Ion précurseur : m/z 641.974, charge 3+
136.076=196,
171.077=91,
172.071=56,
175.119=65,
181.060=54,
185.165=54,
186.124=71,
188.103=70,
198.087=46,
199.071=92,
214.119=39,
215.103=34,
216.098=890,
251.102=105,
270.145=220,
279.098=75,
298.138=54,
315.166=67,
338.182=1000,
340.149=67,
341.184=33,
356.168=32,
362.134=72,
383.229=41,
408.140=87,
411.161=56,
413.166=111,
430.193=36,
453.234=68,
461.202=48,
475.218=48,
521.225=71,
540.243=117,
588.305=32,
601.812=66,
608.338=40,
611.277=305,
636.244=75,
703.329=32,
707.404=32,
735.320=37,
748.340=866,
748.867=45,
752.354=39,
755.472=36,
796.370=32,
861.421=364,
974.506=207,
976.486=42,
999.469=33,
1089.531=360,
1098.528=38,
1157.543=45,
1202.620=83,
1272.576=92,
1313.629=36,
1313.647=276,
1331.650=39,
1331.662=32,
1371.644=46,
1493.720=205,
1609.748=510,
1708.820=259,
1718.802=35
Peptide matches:
1. TNVDYT[+27.9949]IDLLHASDYR: 0.90
Chemical formula: C84H126N22O30
Monoisotopic mass: 1922.9010 Da
Intensity explained: 79%
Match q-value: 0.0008
Precursor neutral mass: 1922.900 Da
Matched peaks: 175.12 y1, 338.18 y2, 540.24 y4, 611.28 y5, 748.34 y6, 861.42 y7, 974.51 y8, 1089.53 y9, 1202.62 y10, 601.81 y10(2+), 1331.66 y11, 1609.75 y13, 1708.82 y14, 216.10 b2, 315.17 b3, 430.19 b4, 1313.63 b11, 1313.65 y11-18, 796.37 y13-18(2+), 198.09 b2-18, 199.07 b2-17, 298.14 b3-17, 413.17 b4-17, 188.10 a2, 186.12 int(NV-28), 214.12 int(NV), 215.10 int(VD), 251.10 int(DY-28), 279.10 int(DY), 408.14 int(DYT[+27.9949]), 411.16 int(HASD), 521.23 int(DYT[+27.9949]I), 136.08 imm(Y)

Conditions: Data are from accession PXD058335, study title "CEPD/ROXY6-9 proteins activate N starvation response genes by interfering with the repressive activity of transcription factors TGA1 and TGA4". The sample was prepared from Arabidopsis thaliana. Recorded for this sample: strain: Col-0; material: root; treatment: biotin 150 µM, 1 h; extract: streptavidin pull-down of biotinylated proteins. The proteins were cleaved with trypsin. The mass spectrometer used for acquisition was Q Exactive HF. These are deconvoluted peaks, so an ion of higher charge, the precursor included, can appear at its 1+ m/z.